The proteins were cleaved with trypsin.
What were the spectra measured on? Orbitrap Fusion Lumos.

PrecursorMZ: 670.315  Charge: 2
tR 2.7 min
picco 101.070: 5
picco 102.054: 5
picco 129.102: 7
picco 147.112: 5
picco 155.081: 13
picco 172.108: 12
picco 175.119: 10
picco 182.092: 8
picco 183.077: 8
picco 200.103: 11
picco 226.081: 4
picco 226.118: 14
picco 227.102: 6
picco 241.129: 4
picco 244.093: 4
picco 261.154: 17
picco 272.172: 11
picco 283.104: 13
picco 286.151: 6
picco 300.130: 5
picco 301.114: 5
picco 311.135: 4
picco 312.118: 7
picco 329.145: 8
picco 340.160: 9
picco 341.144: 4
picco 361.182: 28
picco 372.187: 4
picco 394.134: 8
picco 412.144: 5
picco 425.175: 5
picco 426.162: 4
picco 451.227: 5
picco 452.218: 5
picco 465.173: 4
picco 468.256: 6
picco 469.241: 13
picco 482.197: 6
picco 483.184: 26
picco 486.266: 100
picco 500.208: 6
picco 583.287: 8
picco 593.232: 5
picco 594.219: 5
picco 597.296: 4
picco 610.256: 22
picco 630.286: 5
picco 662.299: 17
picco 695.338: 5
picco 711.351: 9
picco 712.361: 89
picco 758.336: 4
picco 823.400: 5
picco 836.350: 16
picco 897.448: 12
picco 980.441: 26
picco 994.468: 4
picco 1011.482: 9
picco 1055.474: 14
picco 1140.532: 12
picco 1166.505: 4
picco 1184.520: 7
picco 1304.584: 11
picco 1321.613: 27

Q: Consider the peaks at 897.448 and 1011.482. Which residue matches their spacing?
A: The interval measures 114.034 and matches asparagine (N), residue mass 114.043.

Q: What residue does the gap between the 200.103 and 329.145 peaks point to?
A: The match is glutamate (E): gap 129.042, residue mass 129.043.

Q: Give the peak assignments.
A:
| m/z | ion |
|---|---|
| 147.11 | y1 |
| 261.15 | y2 |
| 486.27 | y4 |
| 712.36 | y6 |
| 897.45 | y8 |
| 1011.48 | y9 |
| 1140.53 | y10 |
| 200.10 | b2 |
| 329.15 | b3 |
| 500.21 | b5 |
| 129.10 | y1-H2O |
| 372.19 | y3-NH3 |
| 468.26 | y4-H2O |
| 469.24 | y4-NH3 |
| 597.30 | y5-H2O |
| 695.34 | y6-NH3 |
| 823.40 | y7-NH3 |
| 994.47 | y9-NH3 |
| 182.09 | b2-H2O |
| 183.08 | b2-NH3 |
| 311.14 | b3-H2O |
| 312.12 | b3-NH3 |
| 425.18 | b4-H2O |
| 426.16 | b4-NH3 |
| 482.20 | b5-H2O |
| 483.18 | b5-NH3 |
| 610.26 | b6-H2O |
| 836.35 | b8-H2O |
| 101.07 | a1 |
| 172.11 | a2 |
| 226.08 | internal-EN-H2O |
| 226.12 | internal-QP |
| 227.10 | internal-PE |
| 244.09 | internal-EN |
| 283.10 | internal-ENG-H2O |
| 300.13 | internal-NGQ |
| 301.11 | internal-ENG |
| 340.16 | internal-PQN |
| 102.05 | imm E |

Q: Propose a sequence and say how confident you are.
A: QAENGQPEPQNK
Reliability: 0.99

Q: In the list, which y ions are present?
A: y1, y2, y4, y6, y8, y9 and y10.

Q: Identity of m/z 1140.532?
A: The ion y10 accounts for m/z 1140.532: the last 10 residues (ENGQPEPQNK), charge 1+.